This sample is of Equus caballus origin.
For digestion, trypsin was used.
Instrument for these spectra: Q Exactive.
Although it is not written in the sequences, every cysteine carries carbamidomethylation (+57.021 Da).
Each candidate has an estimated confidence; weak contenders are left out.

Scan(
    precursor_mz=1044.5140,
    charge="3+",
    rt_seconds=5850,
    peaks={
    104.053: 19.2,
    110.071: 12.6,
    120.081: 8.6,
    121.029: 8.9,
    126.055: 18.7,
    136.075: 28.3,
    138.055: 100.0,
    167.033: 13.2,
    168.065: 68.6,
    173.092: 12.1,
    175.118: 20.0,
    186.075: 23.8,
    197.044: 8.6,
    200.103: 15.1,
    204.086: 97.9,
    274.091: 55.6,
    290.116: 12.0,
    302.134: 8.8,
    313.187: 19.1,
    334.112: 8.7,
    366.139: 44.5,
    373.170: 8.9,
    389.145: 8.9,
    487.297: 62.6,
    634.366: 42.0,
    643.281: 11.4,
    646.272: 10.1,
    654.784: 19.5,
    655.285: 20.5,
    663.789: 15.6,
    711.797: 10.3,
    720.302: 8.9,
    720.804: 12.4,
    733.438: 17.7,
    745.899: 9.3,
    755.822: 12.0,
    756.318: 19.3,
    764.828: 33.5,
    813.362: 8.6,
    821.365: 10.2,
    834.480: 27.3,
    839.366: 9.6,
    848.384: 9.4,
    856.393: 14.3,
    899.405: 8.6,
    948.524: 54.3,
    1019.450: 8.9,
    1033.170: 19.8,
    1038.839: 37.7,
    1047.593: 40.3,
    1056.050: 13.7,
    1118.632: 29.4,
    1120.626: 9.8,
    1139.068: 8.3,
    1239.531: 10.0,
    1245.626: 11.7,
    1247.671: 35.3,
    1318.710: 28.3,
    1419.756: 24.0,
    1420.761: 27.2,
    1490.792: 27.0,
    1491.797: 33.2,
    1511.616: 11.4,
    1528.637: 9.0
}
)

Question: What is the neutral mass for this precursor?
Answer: In daltons, 3130.520, from (m/z − 1.00728) × 3.

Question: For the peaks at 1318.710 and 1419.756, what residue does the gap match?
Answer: The match is threonine (T): gap 101.046, residue mass 101.048.

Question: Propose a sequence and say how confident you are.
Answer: QYDVHNVYGYSMAIATAEAVNTVFPSKR
Estimated confidence: confident, 99%
Close rivals: none in contention

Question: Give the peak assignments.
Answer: 487.297 is y4, 948.524 is y8, 634.366 is y5, 1047.593 is y9, 1038.839 is precursor-NH3³⁺, 1247.671 is y11, 764.828 is b13²⁺, 1491.797 is y14 isotope, 1118.632 is y10, 136.075 is imm(Y), 1318.710 is y12, 834.480 is y7, 1420.761 is y13 isotope, 1490.792 is y14, 1419.756 is y13, 655.285 is b11-H2O²⁺ isotope, 175.118 is y1, 654.784 is b11-H2O²⁺, 756.318 is b13-NH3²⁺, 104.053 is imm(M), 313.187 is int. PSK, 733.438 is y6, 663.789 is b11²⁺, 856.393 is b7, 110.071 is imm(H), 720.804 is b12-H2O²⁺ isotope, 173.092 is int. AT, 290.116 is int. SMA, 755.822 is b13-H2O²⁺, 1511.616 is b13-NH3, 643.281 is b5, 821.365 is b14²⁺, 1239.531 is b10, 839.366 is b7-NH3, 745.899 is y14²⁺, 1528.637 is b13, 720.302 is b12-H2O²⁺, 1019.450 is b8, 373.170 is int. ATAE, 389.145 is b3-H2O, 302.134 is int. TAE, 120.081 is imm(F)

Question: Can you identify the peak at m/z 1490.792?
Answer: That peak, m/z 1490.792, is y14: the last 14 residues (ATAEAVNTVFPSKR), charge 1+.

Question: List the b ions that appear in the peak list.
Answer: b5, b7, b8, b10, b11, b13 and b14.

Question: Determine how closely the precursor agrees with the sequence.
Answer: The deviation from the calculated m/z of 1044.5133 is +0.6 ppm.

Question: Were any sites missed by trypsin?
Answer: The missed-cleavage count is 1, with no cut after K27.